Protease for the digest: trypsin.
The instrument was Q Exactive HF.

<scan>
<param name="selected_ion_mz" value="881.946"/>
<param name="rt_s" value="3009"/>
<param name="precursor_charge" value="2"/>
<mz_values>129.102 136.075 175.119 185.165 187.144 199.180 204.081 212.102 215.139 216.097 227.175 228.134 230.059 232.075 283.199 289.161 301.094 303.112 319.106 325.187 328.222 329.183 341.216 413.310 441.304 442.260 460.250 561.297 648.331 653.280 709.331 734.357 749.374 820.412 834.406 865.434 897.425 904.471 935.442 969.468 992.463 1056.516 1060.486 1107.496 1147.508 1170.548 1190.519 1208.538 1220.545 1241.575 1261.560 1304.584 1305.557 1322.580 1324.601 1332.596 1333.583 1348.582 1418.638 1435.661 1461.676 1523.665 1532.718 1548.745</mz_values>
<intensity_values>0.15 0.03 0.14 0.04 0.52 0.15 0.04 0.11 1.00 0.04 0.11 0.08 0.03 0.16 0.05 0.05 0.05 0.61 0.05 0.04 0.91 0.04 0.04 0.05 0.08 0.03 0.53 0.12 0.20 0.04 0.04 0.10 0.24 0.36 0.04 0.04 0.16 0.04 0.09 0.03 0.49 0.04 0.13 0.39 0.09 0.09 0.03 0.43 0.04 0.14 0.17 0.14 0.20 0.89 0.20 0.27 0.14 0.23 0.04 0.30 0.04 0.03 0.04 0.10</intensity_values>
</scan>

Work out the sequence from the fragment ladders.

In neutral form, the 2+ precursor at m/z 881.946 has a mass of 1761.877 Da.

From a start of water plus a proton (19.018), the y ions read from the C-terminal end:
y1 175.119: +156.101 = R
y(n) 460.250: +285.131 = perhaps E + R, or V + W (order unknown)
y(n) 561.297: +101.047 = T
y(n) 648.331: +87.034 = S
y(n) 749.374: +101.043 = T
y(n) 820.412: +71.038 = A
y(n) 935.442: +115.030 = D
y(n) 992.463: +57.021 = G
y(n) 1107.496: +115.033 = D
y(n) 1208.538: +101.042 = T
y(n) 1322.580: +114.042 = N
y(n) 1435.661: +113.081 = L/I
y(n) 1548.745: +113.084 = L/I
From the last y ion to the whole peptide (MH+): 214.14 = perhaps L/I + T (order unknown)

Start at 1.007 (a proton) and follow the b series from the N-terminus:
b2 215.139: +214.132 = perhaps L/I + T (order unknown)
b3 328.222: +113.083 = L/I
b4 441.304: +113.082 = L/I

Partial sequence: [gap 214.132]LLNTDGDATST[gap 285.131]R. Each L may be isoleucine.

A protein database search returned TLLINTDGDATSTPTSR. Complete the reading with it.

TL accounts for the 214.132 gap (calc. 214.132).
PTS accounts for the 285.131 gap (calc. 285.132).
The whole peptide comes to 1761.874 Da, against 1761.877 measured.

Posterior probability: 0.99
Ion assignments:
mz,ion
175.119,y1
187.144,a2
199.180,internal LL-28
215.139,b2
216.097,internal NT
227.175,internal LL
228.134,internal IN
328.222,b3
329.183,internal INT
341.216,internal LIN
413.310,a4
441.304,b4
460.250,y4
561.297,y5
648.331,y6
653.280,y13-17(2+)
709.331,y14-18(2+)
749.374,y7
820.412,y8
935.442,y9
992.463,y10
1107.496,y11
1190.519,y12-18
1208.538,y12
1305.557,y13-17
1322.580,y13
1418.638,y14-17
1435.661,y14
1548.745,y15
Likely co-fragmented peptide: C[Carbamidomethyl]AAISNSYYTC[Carbamidomethyl]AINR (2+), giving b2 232.075, y2 289.161, b3 303.112, y6 734.357, y7 897.425, y8 1060.486, y10 1261.560, y12 1461.676, y13 1532.718